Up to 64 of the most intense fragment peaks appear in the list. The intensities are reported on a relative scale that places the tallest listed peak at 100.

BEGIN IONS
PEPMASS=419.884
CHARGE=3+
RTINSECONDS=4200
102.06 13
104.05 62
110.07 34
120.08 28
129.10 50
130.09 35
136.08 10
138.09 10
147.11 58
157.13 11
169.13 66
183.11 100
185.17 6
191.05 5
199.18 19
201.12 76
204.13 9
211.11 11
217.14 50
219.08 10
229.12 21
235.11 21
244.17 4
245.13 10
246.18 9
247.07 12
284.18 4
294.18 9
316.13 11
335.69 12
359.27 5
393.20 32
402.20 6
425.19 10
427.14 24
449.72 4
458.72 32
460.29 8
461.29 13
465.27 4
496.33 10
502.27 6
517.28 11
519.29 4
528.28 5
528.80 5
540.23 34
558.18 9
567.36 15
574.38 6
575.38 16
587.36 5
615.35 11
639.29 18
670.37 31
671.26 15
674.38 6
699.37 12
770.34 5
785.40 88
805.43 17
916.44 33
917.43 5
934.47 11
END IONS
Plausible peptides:
* EVLMDCAHLVK | 0.99
Formula: C54H92N14O16S2 | Explained intensity: 58% | Backbone bonds with an ion: 9 of 10 | Taxon: Mus musculus
Matched peaks: a1 (102.06), imm(M) (104.05), imm(H) (110.07), y1-H2O (129.10), y1-NH3 (130.09), y1 (147.11), a2 (201.12), b2-H2O (211.11), internal LM-CO (217.14), internal MD-CO (219.08), b2 (229.12), internal LM (245.13), y2 (246.18), internal MD (247.07), y5++ (284.18), y6++ (335.69), y3 (359.27), y7++ (393.20), internal CAHL (425.19), internal DCAH (427.14), y8-H2O++ (449.72), y8++ (458.72), y4 (496.33), y5 (567.36), y6 (670.37), y7 (785.40), y8 (916.44)

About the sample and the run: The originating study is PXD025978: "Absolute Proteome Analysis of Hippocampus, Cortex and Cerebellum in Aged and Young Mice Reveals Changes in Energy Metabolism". Sample organism: Mus musculus. Proteins were proteolysed with trypsin. The measurements used Q Exactive HF as the mass spectrometer and HCD for fragmentation.